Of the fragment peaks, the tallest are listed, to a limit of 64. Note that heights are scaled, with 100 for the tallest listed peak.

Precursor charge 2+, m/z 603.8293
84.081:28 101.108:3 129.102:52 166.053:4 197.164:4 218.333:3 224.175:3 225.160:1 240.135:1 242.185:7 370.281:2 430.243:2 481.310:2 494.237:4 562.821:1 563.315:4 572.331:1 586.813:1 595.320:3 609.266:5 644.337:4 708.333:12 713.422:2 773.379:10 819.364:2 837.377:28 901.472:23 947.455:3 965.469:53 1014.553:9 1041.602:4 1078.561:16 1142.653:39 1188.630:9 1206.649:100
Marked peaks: 166.05 -> y1 | 494.24 -> y4 | 609.27 -> y5 | 708.33 -> y6 | 837.38 -> y7 | 965.47 -> y8 | 1078.56 -> y9 | 242.19 -> b2 | 370.28 -> b3 | 713.42 -> b6 | 1041.60 -> b9 | 430.24 -> y4-CH4SO | 644.34 -> y6-CH4SO | 773.38 -> y7-CH4SO | 819.36 -> y7-H2O | 901.47 -> y8-CH4SO | 947.46 -> y8-H2O | 1014.55 -> y9-CH4SO | 224.18 -> b2-H2O | 225.16 -> b2-NH3 | 481.31 -> b4-H2O | 101.11 -> a1 | 595.32 -> parent-NH3²⁺ | 1206.65 -> parent | 84.08 -> K-NH3 immonium
First choice: KLKEVDRTAM[Oxidation]
Match probability: 0.99
Theoretical neutral mass: 1205.6438 Da
Bond coverage: 7 of 9
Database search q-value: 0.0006
Species: Homo sapiens

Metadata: In terms of species, the sample is from Homo sapiens. Sample details: extract: MHC class I immunoprecipitated peptides. The peptides went into the measurement without being digested by a protease. The peptides were measured on orbitrap.